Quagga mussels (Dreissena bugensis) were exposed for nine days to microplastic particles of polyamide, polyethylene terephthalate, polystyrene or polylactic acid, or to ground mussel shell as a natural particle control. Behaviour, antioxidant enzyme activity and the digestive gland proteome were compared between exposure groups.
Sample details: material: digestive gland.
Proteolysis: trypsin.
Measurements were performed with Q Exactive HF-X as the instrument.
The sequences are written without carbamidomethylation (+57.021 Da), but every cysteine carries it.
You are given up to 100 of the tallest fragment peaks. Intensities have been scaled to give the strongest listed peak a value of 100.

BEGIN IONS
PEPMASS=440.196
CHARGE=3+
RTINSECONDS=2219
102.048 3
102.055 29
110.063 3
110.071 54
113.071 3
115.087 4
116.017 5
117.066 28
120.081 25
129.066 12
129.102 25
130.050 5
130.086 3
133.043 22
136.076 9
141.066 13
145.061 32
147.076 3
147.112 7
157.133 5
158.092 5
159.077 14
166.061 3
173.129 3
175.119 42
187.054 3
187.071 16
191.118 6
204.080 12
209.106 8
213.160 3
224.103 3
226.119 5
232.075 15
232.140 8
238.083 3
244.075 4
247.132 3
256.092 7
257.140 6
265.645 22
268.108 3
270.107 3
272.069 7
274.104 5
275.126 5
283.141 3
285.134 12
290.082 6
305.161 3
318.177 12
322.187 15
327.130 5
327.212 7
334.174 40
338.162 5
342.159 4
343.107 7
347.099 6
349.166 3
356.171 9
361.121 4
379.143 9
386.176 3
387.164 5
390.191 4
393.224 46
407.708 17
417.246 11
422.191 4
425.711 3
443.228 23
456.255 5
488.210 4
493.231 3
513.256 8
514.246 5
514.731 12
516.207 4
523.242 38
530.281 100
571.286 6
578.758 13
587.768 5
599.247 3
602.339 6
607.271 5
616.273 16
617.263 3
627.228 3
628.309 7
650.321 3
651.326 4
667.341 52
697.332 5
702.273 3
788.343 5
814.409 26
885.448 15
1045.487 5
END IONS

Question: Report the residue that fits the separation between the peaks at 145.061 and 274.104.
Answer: Gap 129.043: glutamate (E), residue mass 129.043.

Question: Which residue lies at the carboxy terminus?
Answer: R, arginine.

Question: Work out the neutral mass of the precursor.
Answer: The m/z less the proton mass (1.00728), all multiplied by 3, is 1317.566 Da.

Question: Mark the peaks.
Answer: y1 +R at 175.119, y2 +F at 322.187, y3 +A at 393.224, y4 +H at 530.281, y4++ at 265.645, y5 +H at 667.341, y5++ at 334.174, y6 +F at 814.409, y6++ at 407.708, y7 +A at 885.448, y7++ at 443.228, y8 +C at 1045.487, y8++ at 523.242, y8+++ at 349.166, y9++ +E at 587.768, y10++ +G at 616.273, b2 +SG at 145.061, b3 +E at 274.104, y1-NH3 at 158.092, y2-NH3 at 305.161, y4-NH3 at 513.256, y5-NH3 at 650.321, y8-NH3++ at 514.731, y9-H2O++ at 578.758, y10-H2O++ at 607.271, b3-H2O at 256.092, a2 at 117.066, int GE-CO at 159.077, int GE at 187.071, int CA-CO at 204.080, int CA at 232.075, int HH-CO at 247.132, int FH-CO at 257.140, int EC-H2O at 272.069, int HH at 275.126, int FH at 285.134, int EC at 290.082, int GEC at 347.099, int AFH at 356.171, int CAF at 379.143, int FHH at 422.191, int AFHH at 493.231, imm(E) at 102.055, imm(H) at 110.071, imm(F) at 120.081, imm(C(cam)) at 133.043

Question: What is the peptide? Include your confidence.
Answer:
  SGECAFHHAFR 99%